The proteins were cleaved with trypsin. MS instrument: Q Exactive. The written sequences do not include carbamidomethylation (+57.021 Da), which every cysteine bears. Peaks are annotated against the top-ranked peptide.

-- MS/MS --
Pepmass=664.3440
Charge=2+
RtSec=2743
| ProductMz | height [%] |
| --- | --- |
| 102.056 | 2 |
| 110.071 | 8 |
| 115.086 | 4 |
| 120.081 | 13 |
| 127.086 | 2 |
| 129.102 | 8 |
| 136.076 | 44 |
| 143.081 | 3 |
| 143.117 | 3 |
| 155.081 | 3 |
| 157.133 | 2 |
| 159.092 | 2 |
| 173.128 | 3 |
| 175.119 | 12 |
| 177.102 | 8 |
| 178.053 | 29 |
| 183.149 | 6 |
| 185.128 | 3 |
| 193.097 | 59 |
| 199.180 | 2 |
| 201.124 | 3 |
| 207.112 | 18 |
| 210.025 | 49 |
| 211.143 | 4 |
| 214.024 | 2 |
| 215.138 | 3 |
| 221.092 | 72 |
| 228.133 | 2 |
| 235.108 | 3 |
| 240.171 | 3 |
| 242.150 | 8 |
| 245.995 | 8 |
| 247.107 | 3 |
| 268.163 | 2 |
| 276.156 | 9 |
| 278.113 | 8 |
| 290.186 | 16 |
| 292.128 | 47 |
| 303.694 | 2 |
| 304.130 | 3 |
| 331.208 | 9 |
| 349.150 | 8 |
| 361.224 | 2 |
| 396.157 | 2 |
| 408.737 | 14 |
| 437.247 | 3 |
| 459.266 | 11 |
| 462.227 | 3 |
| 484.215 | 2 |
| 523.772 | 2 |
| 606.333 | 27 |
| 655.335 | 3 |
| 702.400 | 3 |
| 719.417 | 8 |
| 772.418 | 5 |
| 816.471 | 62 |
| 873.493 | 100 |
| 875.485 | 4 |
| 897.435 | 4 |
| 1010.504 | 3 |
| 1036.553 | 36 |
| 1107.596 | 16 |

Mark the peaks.
175.119 y1 +R, 331.208 y3 +GV, 459.266 y4 +Q, 606.333 y5 +F, 719.417 y6 +L, 816.471 y7 +P, 408.737 y7++, 873.493 y8 +G, 437.247 y8++, 1036.553 y9 +Y, 1107.596 y10 +A, 221.092 b2 +GY, 292.128 b3 +A, 193.097 a2, 655.335 prec-H2O++, 127.086 internal GP-CO, 155.081 internal GP, 183.149 internal PL-CO, 207.112 internal YA-CO, 211.143 internal PL, 235.108 internal YA, 268.163 internal GPL, 120.081 imm(F), 136.076 imm(Y)

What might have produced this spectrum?
1. GYAYGPLFQGVR (firm)

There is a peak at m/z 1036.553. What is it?
Ion: y9. m/z: 1036.553. Corresponds to the last 9 residues (YGPLFQGVR), charge 1+.

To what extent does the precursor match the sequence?
The calculated m/z is 664.3433, so the error is +1.0 ppm.

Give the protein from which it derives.
6-deoxyerythronolide-B synthase (RAM_03165, A0A9R0NR65), residues 1060 to 1071.